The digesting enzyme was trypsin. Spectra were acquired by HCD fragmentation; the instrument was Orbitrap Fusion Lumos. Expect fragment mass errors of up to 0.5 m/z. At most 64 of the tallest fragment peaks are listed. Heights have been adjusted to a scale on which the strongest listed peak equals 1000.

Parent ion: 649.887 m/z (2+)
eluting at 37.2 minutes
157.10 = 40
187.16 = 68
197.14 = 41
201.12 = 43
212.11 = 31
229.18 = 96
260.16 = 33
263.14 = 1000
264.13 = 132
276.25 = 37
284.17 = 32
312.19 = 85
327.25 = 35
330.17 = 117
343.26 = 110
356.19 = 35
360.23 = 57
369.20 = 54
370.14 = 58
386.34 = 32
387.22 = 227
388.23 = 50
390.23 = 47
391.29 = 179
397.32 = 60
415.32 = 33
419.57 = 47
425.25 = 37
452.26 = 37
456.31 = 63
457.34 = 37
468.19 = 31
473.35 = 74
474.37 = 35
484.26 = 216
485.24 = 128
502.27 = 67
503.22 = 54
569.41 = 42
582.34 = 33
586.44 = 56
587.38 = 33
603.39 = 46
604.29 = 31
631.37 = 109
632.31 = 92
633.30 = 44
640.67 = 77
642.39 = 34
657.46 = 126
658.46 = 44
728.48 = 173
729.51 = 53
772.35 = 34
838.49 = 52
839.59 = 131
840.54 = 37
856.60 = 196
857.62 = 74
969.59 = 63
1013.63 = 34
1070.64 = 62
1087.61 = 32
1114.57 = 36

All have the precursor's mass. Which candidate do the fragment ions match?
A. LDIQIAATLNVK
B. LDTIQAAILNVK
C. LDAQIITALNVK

B, which is LDTIQAAILNVK. Matches among the b and y ions: 5 for A, 12 for B and 4 for C.

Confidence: 99%
Ion assignments: y8 at 856.60, y7 at 728.48, y8-NH3 at 839.59, y6 at 657.46, b3 at 330.17, y3-NH3 at 343.26, b2 at 229.18, b3-H2O at 312.19, y8+i at 857.62, y4 at 473.35, y9 at 969.59, y4-NH3 at 456.31, y10 at 1070.64, y3 at 360.23, y5 at 586.44, y7+i at 729.51, y8-H2O at 838.49, y6+i at 658.46, a2 at 201.12, y5-NH3 at 569.41, y8-NH3+i at 840.54, b4-H2O at 425.25, b6 at 642.39, a4 at 415.32